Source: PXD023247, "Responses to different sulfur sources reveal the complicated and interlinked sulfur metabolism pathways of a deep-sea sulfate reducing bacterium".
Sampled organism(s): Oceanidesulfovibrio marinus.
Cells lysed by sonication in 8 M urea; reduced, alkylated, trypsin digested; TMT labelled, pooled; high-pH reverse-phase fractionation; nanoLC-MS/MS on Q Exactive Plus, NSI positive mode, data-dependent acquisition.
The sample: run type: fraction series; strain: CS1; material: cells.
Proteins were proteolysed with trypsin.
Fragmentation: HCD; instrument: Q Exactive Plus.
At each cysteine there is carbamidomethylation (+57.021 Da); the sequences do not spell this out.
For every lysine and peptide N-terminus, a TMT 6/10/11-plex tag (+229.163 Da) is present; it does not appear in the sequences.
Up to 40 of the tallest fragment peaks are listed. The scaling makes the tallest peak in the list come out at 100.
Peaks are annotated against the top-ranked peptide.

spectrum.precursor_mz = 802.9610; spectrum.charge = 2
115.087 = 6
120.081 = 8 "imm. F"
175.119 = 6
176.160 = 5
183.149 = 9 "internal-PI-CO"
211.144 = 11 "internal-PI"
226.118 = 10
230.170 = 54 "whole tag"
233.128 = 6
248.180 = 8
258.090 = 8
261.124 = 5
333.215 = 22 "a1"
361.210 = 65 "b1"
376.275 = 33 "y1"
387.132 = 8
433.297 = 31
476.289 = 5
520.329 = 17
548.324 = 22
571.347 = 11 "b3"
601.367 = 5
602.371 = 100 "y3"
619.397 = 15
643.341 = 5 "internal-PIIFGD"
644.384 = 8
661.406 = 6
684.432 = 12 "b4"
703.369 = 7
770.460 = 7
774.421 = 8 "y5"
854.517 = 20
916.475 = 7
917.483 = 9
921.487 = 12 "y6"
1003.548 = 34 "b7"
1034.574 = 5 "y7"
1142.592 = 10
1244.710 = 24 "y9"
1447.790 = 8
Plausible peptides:
1. MPIIFGDPEK [0.99]
Modifications: only the fixed ones | Formula: C69[13C]8H123N13[15N]2O19S | Calculated mass: 1603.9049 Da | Mass error: +1.6 ppm | Backbone bonds with an ion: 6 of 9 | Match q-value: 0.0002 | Observed mass: 1603.907 Da | Residues whose order the peaks leave open: P2-I3, G6-D7, P8-E9